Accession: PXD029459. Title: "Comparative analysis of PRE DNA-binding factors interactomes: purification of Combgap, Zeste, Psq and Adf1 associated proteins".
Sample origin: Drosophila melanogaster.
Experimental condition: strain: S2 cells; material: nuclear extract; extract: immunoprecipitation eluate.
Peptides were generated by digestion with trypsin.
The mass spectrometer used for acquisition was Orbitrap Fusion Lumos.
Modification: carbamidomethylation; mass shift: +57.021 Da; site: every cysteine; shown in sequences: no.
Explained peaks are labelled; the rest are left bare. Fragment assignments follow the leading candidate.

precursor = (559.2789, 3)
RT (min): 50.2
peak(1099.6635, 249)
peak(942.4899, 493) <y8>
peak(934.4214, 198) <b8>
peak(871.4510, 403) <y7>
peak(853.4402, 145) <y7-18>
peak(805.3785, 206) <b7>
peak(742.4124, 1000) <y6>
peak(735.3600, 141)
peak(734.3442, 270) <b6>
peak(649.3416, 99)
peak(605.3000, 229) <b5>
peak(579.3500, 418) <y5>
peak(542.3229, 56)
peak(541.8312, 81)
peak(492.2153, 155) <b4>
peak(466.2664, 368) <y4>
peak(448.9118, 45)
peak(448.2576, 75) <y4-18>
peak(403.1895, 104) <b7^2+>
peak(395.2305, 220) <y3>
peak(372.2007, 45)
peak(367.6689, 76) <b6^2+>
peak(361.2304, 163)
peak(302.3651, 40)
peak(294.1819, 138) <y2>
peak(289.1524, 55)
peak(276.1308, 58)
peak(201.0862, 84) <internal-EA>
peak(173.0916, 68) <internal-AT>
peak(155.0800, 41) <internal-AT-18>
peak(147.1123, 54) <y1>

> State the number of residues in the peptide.
Its length is 14 residues.

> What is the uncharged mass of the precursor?
1674.815 Da. Working: subtract the proton mass 1.00728 from the m/z, then multiply by 3.

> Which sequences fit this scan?
M[Oxidation]KSELEAEYLATFK, confident

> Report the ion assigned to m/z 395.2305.
m/z 395.2305 is labelled y3, which refers to the last 3 residues (TFK), charge 1+.